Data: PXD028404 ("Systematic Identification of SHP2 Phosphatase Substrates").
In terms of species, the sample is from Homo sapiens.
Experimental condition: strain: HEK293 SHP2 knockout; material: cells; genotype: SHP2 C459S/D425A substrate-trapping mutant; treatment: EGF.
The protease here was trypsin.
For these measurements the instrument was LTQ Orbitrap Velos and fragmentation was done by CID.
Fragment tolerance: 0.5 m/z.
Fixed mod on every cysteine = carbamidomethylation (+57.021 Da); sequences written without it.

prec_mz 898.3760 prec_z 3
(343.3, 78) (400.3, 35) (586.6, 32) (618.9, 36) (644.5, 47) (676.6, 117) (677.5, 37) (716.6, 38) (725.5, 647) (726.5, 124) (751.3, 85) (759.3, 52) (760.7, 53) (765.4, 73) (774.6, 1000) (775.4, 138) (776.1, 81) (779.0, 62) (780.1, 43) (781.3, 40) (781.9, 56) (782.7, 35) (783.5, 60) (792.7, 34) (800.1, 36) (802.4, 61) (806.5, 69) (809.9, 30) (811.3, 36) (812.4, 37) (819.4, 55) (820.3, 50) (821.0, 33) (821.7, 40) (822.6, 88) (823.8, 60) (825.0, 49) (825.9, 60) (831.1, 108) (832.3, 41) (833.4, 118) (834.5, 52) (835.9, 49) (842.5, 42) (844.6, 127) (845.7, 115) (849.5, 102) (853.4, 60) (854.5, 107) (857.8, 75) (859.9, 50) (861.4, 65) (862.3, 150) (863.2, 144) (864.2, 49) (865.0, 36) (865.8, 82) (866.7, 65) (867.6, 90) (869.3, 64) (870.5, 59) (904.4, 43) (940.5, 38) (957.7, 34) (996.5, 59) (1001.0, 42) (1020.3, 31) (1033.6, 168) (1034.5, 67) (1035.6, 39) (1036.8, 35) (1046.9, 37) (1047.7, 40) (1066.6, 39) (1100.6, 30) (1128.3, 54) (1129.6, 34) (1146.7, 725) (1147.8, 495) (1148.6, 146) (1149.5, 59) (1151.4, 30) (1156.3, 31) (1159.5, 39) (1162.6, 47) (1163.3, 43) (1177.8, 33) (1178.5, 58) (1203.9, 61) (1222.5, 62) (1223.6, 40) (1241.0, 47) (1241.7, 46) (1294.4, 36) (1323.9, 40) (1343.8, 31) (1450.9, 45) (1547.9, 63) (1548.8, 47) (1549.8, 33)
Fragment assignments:
343.3 → y3 +APR
400.3 → y4 +G
644.5 → y6 +DE
759.3 → y7 +D
940.5 → y8 +T(ph)
1222.5 → y10 +S(ph)D
774.6 → y13 2+ +PVE
831.1 → y14 2+ +I
1033.6 → b9
1146.7 → b10 +I
842.5 → y8-H3PO4
996.5 → y18-H3PO4 2+
1162.6 → b21-H3PO4 2+
676.6 → y11 2+ or y12-H3PO4 2+
725.5 → y13-H3PO4 2+ or y12 2+
865.8 → precursor-H3PO4 3+
1034.5 → b9 isotope
1223.6 → y10 isotope
Interpretation: NVNIYRDSAIPVES(ph)DT(ph)DDEGAPR
Confidence in the match: 0.99
Competing matches: none found
Molecular formula: C105H167N31O48P2; Monoisotopic mass: 2692.1055 Da; Matched intensity: 40%; Cleavages seen: 8 of 22; Protein: 60S ribosomal export protein NMD3 (NMD3, Q96D46); Location: 455-477; Species: Homo sapiens; Observed mass: 2692.106 Da; Order taken from the database: N1-A9, P11-E13, S14-D15, D18-E19, A21-R23